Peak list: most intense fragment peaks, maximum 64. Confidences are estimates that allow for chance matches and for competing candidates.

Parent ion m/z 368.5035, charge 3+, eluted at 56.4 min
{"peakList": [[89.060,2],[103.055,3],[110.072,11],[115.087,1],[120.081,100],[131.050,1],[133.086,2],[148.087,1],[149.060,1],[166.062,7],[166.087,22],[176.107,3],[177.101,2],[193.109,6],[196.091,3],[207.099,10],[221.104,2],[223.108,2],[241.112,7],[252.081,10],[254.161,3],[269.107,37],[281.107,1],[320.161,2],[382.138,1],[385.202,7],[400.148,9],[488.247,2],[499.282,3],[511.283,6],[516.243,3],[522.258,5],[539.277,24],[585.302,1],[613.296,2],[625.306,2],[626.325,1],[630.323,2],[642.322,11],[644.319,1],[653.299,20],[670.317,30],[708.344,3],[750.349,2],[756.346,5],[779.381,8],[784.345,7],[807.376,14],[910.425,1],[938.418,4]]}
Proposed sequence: MHMPRMPGF
Chance of being right: 99%
Modifications: none
Formula: C48H74N14O10S3
Share of listed intensity explained: 66%
Bonds covered: 6 of 8
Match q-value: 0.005
Protein match: Enamelin (ENAM, Q9NRM1)
Residues: 42-50
Ion assignments:
120.081 → imm. F
269.107 → b2
539.277 → int PRMPG
166.087 → y1
653.299 → b5
110.072 → imm. H
400.148 → b3
241.112 → a2
784.345 → b6
385.202 → int MPR
522.258 → int HMPR
756.346 → a6
938.418 → b8
254.161 → int PR
516.243 → int MPRM
625.306 → a5
223.108 → y2
320.161 → y3
910.425 → a8
382.138 → b3-H2O

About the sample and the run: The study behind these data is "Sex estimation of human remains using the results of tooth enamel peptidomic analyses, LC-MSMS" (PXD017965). The sample material stems from Homo sapiens. The sample: material: tooth enamel (archaeological remains). These peptides were analyzed without prior protease digestion. Instrument | Q Exactive.